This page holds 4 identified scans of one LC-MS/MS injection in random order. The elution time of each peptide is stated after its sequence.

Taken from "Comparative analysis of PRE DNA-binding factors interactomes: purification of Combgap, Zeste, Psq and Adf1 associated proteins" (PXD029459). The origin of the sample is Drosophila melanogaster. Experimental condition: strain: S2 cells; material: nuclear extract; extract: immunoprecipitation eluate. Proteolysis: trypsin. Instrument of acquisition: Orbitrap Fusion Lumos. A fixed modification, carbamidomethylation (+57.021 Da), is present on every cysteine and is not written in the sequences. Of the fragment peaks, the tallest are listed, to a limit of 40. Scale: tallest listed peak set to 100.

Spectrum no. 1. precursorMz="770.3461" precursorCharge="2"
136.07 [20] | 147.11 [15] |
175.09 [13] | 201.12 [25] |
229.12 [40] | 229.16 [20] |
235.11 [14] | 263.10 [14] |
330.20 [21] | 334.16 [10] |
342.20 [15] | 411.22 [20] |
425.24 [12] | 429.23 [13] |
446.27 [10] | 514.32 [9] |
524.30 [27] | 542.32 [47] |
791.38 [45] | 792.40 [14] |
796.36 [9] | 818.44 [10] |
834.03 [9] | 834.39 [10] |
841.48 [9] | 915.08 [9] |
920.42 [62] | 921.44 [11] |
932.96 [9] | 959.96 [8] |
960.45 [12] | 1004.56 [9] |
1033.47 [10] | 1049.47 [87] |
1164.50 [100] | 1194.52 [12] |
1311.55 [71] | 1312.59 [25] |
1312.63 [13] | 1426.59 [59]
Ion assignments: 147.11 is y1 +K, 446.27 is y3 +WL, 791.38 is y6 +TDE, 920.42 is y7 +E, 1049.47 is y8 +E, 1164.50 is y9 +D, 1311.55 is y10 +F, 1426.59 is y11 +D, 229.12 is b2 +LD, 201.12 is a2, 235.11 is internal DF-CO, 263.10 is internal DF
Proposed peptide: LDFDEETDEWLK (0.99)
RT: 59.6 min

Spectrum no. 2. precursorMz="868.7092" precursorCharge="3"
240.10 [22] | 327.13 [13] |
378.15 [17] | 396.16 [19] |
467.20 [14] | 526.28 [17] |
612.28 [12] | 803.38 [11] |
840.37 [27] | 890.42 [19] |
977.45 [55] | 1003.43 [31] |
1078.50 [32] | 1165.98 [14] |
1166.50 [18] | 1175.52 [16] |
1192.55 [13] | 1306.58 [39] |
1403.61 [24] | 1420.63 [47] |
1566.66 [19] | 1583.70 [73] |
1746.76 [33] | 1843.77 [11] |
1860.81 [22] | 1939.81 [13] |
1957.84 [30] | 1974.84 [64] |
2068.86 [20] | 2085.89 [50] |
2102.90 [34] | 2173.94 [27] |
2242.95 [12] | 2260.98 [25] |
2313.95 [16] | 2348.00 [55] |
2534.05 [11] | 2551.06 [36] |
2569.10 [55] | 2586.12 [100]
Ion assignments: 526.28 is y4, 803.38 is y6 +NY, 890.42 is y7 +S, 977.45 is y8 +S, 1078.50 is y9 +T, 1192.55 is y10 +N, 1306.58 is y11 +N, 1420.63 is y12 +N, 1583.70 is y13 +Y, 1746.76 is y14 +Y, 1860.81 is y15 +N, 1974.84 is y16 +N, 2102.90 is y17 +Q, 2173.94 is y18 +A, 2260.98 is y19 +S, 2348.00 is y20 +S, 1175.52 is y10-NH3, 1403.61 is y12-NH3, 1566.66 is y13-NH3, 1843.77 is y15-NH3, 1957.84 is y16-NH3, 2085.89 is y17-NH3, 2242.95 is y19-H2O, 1165.98 is y20-NH3++, 240.10 is b2-NH3, 327.13 is b3-NH3, 612.28 is b6-H2O, 840.37 is b8-H2O, 1003.43 is b9-H2O, 1166.50 is b10-H2O
Proposed peptide: QQSSAQNNYYNNNTSSNYHQNK (0.99)
RT: 17.3 min

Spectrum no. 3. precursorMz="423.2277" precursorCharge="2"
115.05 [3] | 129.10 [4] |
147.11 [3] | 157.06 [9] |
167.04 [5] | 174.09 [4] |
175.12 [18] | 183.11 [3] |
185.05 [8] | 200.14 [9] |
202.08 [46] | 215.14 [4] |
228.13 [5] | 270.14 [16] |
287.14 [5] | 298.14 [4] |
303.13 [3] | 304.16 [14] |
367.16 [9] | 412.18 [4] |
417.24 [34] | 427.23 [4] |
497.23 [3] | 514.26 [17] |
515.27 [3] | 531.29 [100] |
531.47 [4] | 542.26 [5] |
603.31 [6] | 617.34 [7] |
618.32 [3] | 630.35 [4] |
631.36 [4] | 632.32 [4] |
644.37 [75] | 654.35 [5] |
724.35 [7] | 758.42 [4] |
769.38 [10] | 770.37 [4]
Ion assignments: 175.12 is y1 +R, 304.16 is y2 +E, 417.24 is y3 +I, 531.29 is y4 +N, 644.37 is y5 +I, 202.08 is b2 +SN, 287.14 is y2-NH3, 514.26 is y4-NH3, 185.05 is b2-NH3, 298.14 is b3-NH3, 412.18 is b4-NH3, 174.09 is a2, 200.14 is internal NI-CO, 228.13 is internal NI
Proposed peptide: SNINIER (0.99)
RT: 20.1 min

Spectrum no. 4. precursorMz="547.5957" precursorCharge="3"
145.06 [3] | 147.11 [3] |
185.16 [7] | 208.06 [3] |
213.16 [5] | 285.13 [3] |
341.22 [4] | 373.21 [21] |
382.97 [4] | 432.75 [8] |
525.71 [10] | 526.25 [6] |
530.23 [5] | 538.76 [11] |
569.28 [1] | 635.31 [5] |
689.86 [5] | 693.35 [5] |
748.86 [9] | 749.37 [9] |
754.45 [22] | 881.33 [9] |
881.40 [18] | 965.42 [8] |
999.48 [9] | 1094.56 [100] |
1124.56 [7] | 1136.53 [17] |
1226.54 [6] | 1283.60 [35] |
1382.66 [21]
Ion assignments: 147.11 is y1 +K, 373.21 is y3 +PE, 999.48 is y8, 1136.53 is y9 +H, 1283.60 is y10 +F, 1382.66 is y11 +V, 748.86 is y12++ +N, 145.06 is b2 +GS
Proposed peptide: GSNVFHGYYKDPEK (0.99)
RT: 23.4 min